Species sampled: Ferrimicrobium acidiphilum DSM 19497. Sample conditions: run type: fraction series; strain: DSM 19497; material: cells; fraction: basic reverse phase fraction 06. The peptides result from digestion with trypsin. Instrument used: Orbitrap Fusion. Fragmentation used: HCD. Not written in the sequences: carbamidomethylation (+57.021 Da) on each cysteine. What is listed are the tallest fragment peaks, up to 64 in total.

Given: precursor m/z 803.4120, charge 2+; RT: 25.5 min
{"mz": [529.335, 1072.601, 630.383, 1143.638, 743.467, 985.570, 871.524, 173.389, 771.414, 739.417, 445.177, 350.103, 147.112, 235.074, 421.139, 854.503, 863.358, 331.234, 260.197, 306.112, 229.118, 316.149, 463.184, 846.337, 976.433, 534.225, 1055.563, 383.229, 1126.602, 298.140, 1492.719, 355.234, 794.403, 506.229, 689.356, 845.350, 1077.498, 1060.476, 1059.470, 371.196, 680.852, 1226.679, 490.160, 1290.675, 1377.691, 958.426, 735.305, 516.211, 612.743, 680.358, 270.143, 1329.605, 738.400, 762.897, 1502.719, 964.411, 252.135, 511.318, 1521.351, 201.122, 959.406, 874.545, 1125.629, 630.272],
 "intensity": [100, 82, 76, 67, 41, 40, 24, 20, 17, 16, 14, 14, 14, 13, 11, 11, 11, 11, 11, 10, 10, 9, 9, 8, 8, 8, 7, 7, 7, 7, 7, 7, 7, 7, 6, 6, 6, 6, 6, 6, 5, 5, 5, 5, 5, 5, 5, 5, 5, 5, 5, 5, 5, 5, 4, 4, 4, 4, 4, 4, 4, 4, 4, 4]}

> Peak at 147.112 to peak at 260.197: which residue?
They sit 113.085 apart, and that matches leucine or isoleucine (L/I) (residue mass 113.084).

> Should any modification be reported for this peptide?
Yes. What should be reported: oxidation on M4.

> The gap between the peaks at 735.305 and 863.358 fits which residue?
Gap 128.053: glutamine (Q), residue mass 128.059.

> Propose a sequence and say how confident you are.
1. IDSM[Oxidation]ASNQITPTAIK, 0.99

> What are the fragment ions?
  147.112 y(1)+
  260.197 y(2)+
  331.234 y(3)+
  529.335 y(5)+
  630.383 y(6)+
  743.467 y(7)+
  871.524 y(8)+
  985.570 y(9)+
  1072.601 y(10)+
  1143.638 y(11)+
  1290.675 y(12)+
  1377.691 y(13)+
  689.356 y(13)++
  1492.719 y(14)+
  229.118 b(2)+
  316.149 b(3)+
  463.184 b(4)+
  534.225 b(5)+
  735.305 b(7)+
  863.358 b(8)+
  976.433 b(9)+
  1077.498 b(10)+
  511.318 y(5)-H2O+
  854.503 y(8)-NH3+
  1055.563 y(10)-NH3+
  1125.629 y(11)-H2O+
  1126.602 y(11)-NH3+
  1226.679 y(12)-CH4SO+
  680.358 y(13)-H2O++
  298.140 b(3)-H2O+
  445.177 b(4)-H2O+
  516.211 b(5)-H2O+
  845.350 b(8)-H2O+
  846.337 b(8)-NH3+
  958.426 b(9)-H2O+
  959.406 b(9)-NH3+
  1059.470 b(10)-H2O+
  1329.605 b(13)-NH3+
  201.122 a(2)+
  506.229 a(5)+
  771.414 parent-CH4SO++
  794.403 parent-H2O++
  235.074 SM[Oxidation] internal
  252.135 PTA-H2O internal
  270.143 PTA internal
  306.112 SM[Oxidation]A internal
  350.103 DSM[Oxidation] internal
  371.196 TPTA internal
  383.229 PTAI internal
  421.139 DSM[Oxidation]A internal
  1060.476 b(10)-H2O+ iso1

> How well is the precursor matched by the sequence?
The calculated m/z equals 803.4113; accordingly, the error equals +0.9 ppm.

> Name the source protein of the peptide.
Transposase DDE domain-containing protein (FEAC_29680, A0A0D8FSU1), residues 285 to 299 (shared; other genes: 1).